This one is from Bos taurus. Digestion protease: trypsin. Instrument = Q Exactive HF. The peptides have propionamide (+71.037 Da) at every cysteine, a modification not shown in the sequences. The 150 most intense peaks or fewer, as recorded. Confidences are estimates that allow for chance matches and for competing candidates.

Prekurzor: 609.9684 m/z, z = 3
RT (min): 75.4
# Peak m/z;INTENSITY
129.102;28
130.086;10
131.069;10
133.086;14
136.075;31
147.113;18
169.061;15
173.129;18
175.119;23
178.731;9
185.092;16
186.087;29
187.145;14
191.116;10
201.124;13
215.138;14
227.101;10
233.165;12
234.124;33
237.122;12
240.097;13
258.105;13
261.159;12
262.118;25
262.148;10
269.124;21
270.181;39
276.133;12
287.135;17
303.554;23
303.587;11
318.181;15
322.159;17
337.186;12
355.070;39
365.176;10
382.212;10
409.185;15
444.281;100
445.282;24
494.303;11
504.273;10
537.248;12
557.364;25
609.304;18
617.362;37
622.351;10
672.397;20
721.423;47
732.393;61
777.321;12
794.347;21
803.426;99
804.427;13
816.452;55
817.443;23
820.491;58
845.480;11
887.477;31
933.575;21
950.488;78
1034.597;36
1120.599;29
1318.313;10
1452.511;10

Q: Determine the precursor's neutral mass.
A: 1826.883 Da, calculated as (m/z − 1.00728) × 3.

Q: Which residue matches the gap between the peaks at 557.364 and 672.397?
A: Peak-to-peak difference 115.033; matches aspartate (D), residue mass 115.027.

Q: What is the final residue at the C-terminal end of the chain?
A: Lysine, written K.

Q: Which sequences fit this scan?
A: NFFQQEFAGSDIPSLK (secure)

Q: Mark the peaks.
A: {"147.11": "y1", "444.28": "y4", "557.36": "y5", "672.40": "y6", "816.45": "y8", "887.48": "y9", "262.12": "b2", "409.19": "b3", "537.25": "b4", "794.35": "b6", "129.10": "y1-H2O", "130.09": "y1-NH3", "270.18": "y5-H2O 2+", "777.32": "b6-NH3", "234.12": "a2", "276.13": "internal-FAG", "445.28": "y4 isotope"}

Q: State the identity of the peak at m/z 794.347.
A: The signal at m/z 794.347 is annotated b6: the first 6 residues (NFFQQE), charge 1+.